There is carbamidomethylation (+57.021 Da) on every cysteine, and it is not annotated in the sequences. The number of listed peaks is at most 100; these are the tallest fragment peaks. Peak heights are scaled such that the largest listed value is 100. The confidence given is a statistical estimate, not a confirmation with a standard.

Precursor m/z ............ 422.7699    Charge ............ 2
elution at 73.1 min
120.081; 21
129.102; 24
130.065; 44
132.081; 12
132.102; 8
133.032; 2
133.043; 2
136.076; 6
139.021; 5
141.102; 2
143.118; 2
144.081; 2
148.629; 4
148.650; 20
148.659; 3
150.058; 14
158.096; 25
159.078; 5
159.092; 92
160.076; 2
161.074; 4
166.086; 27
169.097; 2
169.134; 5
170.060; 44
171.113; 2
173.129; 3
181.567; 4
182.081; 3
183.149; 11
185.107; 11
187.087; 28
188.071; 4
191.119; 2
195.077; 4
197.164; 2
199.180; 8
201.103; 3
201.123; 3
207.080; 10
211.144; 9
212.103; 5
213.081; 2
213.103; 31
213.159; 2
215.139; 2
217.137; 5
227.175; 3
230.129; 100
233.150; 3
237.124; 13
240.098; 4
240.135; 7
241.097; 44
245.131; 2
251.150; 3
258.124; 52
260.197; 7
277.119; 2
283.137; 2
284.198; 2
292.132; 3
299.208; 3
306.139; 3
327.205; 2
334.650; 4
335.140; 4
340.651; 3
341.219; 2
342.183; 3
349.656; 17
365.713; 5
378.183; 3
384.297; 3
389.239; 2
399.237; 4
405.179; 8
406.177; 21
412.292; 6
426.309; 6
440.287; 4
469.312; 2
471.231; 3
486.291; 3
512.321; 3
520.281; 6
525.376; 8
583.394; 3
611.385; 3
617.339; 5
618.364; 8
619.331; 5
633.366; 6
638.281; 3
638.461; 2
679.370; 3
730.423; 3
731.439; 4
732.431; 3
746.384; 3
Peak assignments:
150.058 → y1 +M
207.080 → y2 +G
618.364 → y6
227.175 → b2 +LL
426.309 → b4 +KA
525.376 → b5 +V
638.461 → b6 +I
199.180 → a2
Peptide candidates:
1) LLKAVIGM, probability 85%
Elemental formula: C39H73N9O9S | Theoretical neutral mass: 843.5252 Da | Precursor mass error: +0.1 ppm | Share of listed intensity explained: 6% | Bond coverage: 5 of 7 | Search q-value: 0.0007 | Protein: Mitochondrial 2-oxoglutarate/malate carrier protein (SLC25A11, Q02978) | Protein's organism: Homo sapiens | Observed mass: 843.525 Da | Residues the ladder does not order: K3-A4

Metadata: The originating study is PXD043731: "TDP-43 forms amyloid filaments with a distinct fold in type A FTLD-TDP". The material is from Homo sapiens. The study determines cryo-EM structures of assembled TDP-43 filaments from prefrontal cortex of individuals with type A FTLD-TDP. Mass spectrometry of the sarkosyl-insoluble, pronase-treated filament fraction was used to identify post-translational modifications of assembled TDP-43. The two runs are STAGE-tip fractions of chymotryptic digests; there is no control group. Enzyme: chymotrypsin. MS/MS on Orbitrap Eclipse, fragmentation by HCD.